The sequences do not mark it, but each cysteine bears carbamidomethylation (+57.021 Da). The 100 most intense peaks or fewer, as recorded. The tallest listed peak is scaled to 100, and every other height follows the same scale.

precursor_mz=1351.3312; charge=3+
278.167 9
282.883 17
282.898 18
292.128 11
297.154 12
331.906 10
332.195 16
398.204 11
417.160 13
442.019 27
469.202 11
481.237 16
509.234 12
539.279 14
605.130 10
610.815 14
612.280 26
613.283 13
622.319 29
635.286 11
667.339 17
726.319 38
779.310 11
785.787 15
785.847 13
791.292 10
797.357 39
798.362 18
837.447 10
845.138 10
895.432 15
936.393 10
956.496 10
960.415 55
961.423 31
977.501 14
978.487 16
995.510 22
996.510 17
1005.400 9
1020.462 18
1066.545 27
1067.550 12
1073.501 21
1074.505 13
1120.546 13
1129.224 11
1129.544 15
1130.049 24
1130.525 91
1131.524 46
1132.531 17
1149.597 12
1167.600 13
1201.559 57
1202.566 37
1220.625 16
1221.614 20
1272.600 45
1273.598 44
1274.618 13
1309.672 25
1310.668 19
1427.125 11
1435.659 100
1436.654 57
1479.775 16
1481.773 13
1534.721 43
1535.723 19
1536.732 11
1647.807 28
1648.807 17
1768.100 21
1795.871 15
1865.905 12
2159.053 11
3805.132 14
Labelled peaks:
mz,ion
481.237,y4
612.280,y5
726.319,y6
797.357,y7
960.415,y8
1073.501,y9
1130.525,y10
1201.559,y11
1272.600,y12
1435.659,y13
1534.721,y14
1647.807,y15
1865.905,y17
398.204,b4
995.510,b9
1066.545,b10
1167.600,b11
1309.672,b13
1479.775,b15
509.234,b5-NH3
622.319,b6-NH3
977.501,b9-H2O
978.487,b9-NH3
1149.597,b11-H2O
1220.625,b12-H2O
1221.614,b12-NH3
292.128,internal YQ
297.154,internal PAQ
332.195,internal AFL
417.160,internal SAEE
539.279,internal PAQLE
667.339,internal PAQLEQ
613.283,y5 13C
798.362,y7 13C
961.423,y8 13C
996.510,b9 13C
1067.550,b10 13C
1074.505,y9 13C
1131.524,y10 13C
1132.531,y10 13C2
1202.566,y11 13C
1273.598,y12 13C
1310.668,b13 13C
1436.654,y13 13C
1535.723,y14 13C
1536.732,y14 13C2
1648.807,y15 13C
Candidates, best first:
1) QTPAQLEQVATAAGLSAEEYQAFLVYAAGLYANMGNYK 99%
Mods: none
Calculated monoisotopic mass: 4050.9673 Da
Precursor mass error: +1.1 ppm
Organism: Sparus aurata

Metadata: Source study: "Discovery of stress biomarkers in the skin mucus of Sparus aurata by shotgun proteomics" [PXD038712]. Species of origin: Sparus aurata. Experimental condition: material: skin mucus; treatment: hypoxia. Proteins were proteolysed with trypsin. Instrument for these spectra: Q Exactive.